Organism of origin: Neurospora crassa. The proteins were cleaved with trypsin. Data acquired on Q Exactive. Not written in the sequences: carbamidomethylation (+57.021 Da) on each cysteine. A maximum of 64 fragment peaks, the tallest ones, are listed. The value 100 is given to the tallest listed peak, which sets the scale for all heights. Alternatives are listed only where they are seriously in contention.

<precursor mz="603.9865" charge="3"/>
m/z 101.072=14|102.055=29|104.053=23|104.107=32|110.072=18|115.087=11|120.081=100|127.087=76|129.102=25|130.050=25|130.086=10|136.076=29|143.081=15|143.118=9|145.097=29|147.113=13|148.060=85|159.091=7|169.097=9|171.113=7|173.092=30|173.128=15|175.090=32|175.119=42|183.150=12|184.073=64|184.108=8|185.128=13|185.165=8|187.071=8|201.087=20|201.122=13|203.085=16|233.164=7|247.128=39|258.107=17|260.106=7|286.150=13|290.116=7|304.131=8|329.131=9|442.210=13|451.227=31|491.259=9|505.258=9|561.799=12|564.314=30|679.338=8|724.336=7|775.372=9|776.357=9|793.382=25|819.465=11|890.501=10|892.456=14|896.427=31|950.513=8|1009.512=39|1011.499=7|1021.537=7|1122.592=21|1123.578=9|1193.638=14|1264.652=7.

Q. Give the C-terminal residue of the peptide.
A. Glutamate, i.e. E.

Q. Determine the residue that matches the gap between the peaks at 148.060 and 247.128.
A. Observed 99.068, residue mass 99.068, matched to valine (V).

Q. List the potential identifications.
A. TAMAALEHALLAAEGLVE
P(correct): 0.99
Next best: none in contention

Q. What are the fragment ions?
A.
* 148.060 = y(1)+
* 1009.512 = b(10)+
* 247.128 = y(2)+
* 896.427 = b(9)+
* 451.227 = int ALEH
* 173.092 = b(2)+
* 145.097 = a(2)+
* 102.055 = immonium E
* 130.050 = y(1)-H2O+
* 104.053 = immonium M
* 1122.592 = b(11)+
* 110.072 = immonium H
* 258.107 = int AEG
* 1193.638 = b(12)+
* 561.799 = b(11)++
* 505.258 = b(10)++
* 304.131 = b(3)+